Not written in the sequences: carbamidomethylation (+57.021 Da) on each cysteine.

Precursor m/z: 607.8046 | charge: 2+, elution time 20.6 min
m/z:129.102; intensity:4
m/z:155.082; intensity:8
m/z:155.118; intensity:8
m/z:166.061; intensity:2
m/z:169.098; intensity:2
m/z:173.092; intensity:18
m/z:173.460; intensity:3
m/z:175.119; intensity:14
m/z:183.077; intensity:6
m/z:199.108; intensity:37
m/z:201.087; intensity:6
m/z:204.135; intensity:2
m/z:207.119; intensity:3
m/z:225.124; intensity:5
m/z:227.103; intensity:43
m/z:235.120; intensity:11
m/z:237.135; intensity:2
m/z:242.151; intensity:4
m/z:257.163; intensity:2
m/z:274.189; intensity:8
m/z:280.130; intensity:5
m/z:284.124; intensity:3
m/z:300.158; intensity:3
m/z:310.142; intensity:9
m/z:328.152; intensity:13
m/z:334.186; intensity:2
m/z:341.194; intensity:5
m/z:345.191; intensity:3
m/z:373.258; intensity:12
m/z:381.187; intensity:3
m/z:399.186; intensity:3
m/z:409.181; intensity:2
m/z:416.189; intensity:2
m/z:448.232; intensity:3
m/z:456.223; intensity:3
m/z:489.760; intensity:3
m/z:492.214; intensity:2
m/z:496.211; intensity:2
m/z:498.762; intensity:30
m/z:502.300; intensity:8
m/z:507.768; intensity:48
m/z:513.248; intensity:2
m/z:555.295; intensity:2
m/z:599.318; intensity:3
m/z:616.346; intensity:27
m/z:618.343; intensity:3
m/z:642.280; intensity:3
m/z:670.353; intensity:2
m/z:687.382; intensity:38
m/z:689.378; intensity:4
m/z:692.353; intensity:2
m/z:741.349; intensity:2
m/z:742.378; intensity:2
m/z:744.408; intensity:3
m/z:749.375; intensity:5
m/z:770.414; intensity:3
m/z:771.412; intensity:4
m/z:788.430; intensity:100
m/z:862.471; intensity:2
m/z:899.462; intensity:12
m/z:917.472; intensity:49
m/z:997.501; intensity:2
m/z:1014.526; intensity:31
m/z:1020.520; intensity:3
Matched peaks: [(175.119, "y1 +R"), (274.189, "y2 +V"), (373.258, "y3 +V"), (502.300, "y4 +E"), (616.346, "y5 +N"), (687.382, "y6 +A"), (788.430, "y7 +T"), (917.472, "y8 +E"), (1014.526, "y9 +P"), (507.768, "y9^2"), (201.087, "b2 +EA"), (257.163, "y2-NH3"), (599.318, "y5-NH3"), (670.353, "y6-NH3"), (770.414, "y7-H2O"), (899.462, "y8-H2O"), (997.501, "y9-NH3"), (498.762, "y9-H2O^2"), (183.077, "b2-H2O"), (280.130, "b3-H2O"), (173.092, "a2"), (169.098, "int AP"), (199.108, "int PE-CO"), (227.103, "int PE"), (310.142, "int PET-H2O"), (328.152, "int PET"), (399.186, "int APET"), (642.280, "int PETANE")]
Candidate sequences: {"EAPETANEVVR": 0.99}
Modifications: none; Chemical formula: C50H83N15O20; Monoisotopic mass: 1213.5939 Da; Precursor error: +0.6 ppm; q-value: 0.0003; Organism: Fusobacterium nucleatum; Precursor neutral mass: 1213.595 Da; Residues the ladder does not order: E1-A2

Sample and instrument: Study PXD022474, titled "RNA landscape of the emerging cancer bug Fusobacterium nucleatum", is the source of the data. Sample origin: Fusobacterium nucleatum subsp. nucleatum ATCC 23726. The study maps the RNA landscape of Fusobacterium nucleatum and tests the regulatory sRNA FoxI by proteomics. Total protein or outer membrane fractions were analysed from bacteria carrying an empty vector, a FoxI overexpression plasmid, or a plasmid expressing the mutant FoxI-3C, with a gel region of interest analysed. Experimental condition: strain: ATCC 23726. enzyme=trypsin. MS instrument: Orbitrap Fusion | fragmentation: HCD.